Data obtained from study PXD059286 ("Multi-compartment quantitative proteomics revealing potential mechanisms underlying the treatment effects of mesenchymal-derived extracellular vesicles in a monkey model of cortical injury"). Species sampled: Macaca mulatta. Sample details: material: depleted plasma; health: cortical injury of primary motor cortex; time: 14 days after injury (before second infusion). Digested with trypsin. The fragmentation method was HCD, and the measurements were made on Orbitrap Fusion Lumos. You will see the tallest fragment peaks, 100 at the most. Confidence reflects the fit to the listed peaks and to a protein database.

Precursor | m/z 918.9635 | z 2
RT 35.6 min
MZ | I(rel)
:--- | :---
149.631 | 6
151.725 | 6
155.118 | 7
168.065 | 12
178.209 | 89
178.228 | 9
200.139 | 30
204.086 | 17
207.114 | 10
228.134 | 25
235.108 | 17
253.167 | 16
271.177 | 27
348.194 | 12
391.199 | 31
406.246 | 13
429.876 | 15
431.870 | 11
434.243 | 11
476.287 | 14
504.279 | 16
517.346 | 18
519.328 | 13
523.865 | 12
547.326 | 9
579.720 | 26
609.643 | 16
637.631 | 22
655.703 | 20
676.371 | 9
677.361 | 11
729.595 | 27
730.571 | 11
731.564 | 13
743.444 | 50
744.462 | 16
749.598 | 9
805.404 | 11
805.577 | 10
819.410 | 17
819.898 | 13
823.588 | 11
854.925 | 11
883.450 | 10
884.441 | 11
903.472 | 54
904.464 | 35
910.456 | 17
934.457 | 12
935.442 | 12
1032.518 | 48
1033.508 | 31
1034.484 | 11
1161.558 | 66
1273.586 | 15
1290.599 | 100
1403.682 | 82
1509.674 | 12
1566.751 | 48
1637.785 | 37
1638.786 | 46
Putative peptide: AKAYLEEEC[Carbamidomethyl]PETLRK
ID confidence: 0.99
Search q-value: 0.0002 | Precursor neutral mass: 1835.912 Da | Order not shown by the fragments: P10-E11, T12-K15
Assigned peaks:
ion	m/z
b2+	200.139
AY-CO internal	207.114
AY internal	235.108
b3-H2O+	253.167
b3+	271.177
AYL internal	348.194
a4+	406.246
b4+	434.243
KAYL internal	476.287
y4+	517.346
a5+	519.328
b5+	547.326
b6+	676.371
y6+	743.444
b7+	805.404
y14++	883.450
y7+	903.472
prec-NH3++	910.456
b8+	934.457
y8+	1032.518
y9+	1161.558
y10-NH3+	1273.586
y10+	1290.599
y11+	1403.682
y12+	1566.751
y13+	1637.785
y13+ isotope	1638.786